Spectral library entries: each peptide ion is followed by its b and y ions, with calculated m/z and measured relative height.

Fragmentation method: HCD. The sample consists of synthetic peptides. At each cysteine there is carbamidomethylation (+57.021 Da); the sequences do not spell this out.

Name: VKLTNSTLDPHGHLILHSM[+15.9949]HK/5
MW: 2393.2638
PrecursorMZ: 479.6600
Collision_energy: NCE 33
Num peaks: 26
147.113 41 y1
228.171 15 b2
284.172 14 y2
322.192 5 b6++
328.153 12 y5++
332.188 4 y8+++
341.255 6 b3
384.695 14 y6++
442.302 8 b4
442.568 37 y11+++
474.919 100 y12+++
513.261 12 y13+++
518.239 27 y4
550.956 15 y14+++
556.345 7 b5
594.819 33 y10++
626.351 7 b17+++
643.377 5 b6
655.298 22 y5
663.348 24 y11++
704.374 11 b19+++
711.875 36 y12++
768.382 16 y6
769.388 19 y13++
881.466 8 y7
994.550 5 y8

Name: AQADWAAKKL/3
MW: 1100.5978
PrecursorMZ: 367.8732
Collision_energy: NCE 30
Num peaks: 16
132.102 25 y1
200.103 56 b2
230.168 7 y4++
260.197 100 y2
265.687 10 y5++
271.140 4 b3
358.726 67 y6++
386.167 3 b4
388.292 38 y3
416.240 35 y7++
451.758 39 y8++
459.329 73 y4
530.366 95 y5
716.445 28 y6
831.472 10 y7
902.509 3 y8

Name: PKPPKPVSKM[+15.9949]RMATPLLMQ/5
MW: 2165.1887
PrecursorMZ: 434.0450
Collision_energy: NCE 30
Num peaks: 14
147.076 100 y1
226.155 75 b2
274.681 7 b5++
278.117 14 y2
323.208 17 b3
372.742 3 b7++
522.627 20 b14+++
554.978 8 b15+++
592.672 7 b16+++
601.338 9 y5
615.337 4 y16+++
761.401 5 y13++
783.436 10 b14++
888.505 18 b16++

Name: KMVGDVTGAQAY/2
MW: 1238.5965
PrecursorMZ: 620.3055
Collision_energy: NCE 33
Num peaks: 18
182.081 100 y1
253.118 49 y2
260.143 4 b2
359.211 10 b3
366.191 2 b7++
381.177 3 y3
394.702 3 b8++
416.233 8 b4
430.221 10 b9++
494.250 3 b10++
529.769 5 b11++
531.260 20 b5
630.328 25 b6
731.376 25 b7
788.397 77 b8
859.434 65 b9
987.493 45 b10
1058.530 15 b11

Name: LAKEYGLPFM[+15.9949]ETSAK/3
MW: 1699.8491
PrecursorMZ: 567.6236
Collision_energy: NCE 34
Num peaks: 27
147.113 12 y1
185.128 4 b2
218.150 7 y2
305.182 10 y3
313.223 3 b3
331.679 1 b6++
341.657 1 y6++
388.221 3 b7++
406.230 16 y4
415.192 5 y7++
436.747 1 b8++
442.266 7 b4
463.718 100 y8++
520.260 2 y9++
535.272 20 y5
605.329 4 b5
662.351 43 b6
682.308 41 y6
758.871 1 y13++
775.435 35 b7
794.390 2 y14++
829.376 39 y7
926.429 40 y8
1019.556 1 b9
1039.513 1 y9
1096.534 1 y10
1259.598 1 y11

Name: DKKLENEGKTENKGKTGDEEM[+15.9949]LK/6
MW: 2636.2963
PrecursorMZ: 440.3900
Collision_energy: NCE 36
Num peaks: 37
130.602 3 y2++
147.113 100 y1
186.616 1 b3++
204.120 3 y3++
244.129 22 b2
260.197 65 y2
268.641 1 y4++
307.679 6 b5++
348.189 4 b9+++
364.701 8 b6++
372.224 9 b3
381.872 7 b10+++
407.232 54 y3
417.880 8 y11+++
424.886 10 b11+++
429.222 18 b7++
455.894 5 y12+++
457.733 13 b8++
462.900 2 b12+++
485.308 4 b4
505.598 6 b13+++
521.780 20 b9++
524.606 2 b14+++
532.591 3 y14+++
536.275 17 y4
562.269 5 y10++
567.304 7 b15+++
572.304 4 b10++
575.289 2 y15+++
619.994 7 b17+++
636.825 6 b11++
658.336 7 b18+++
665.317 6 y5
693.847 3 b12++
701.350 7 b19+++
857.436 4 b7
914.458 3 b8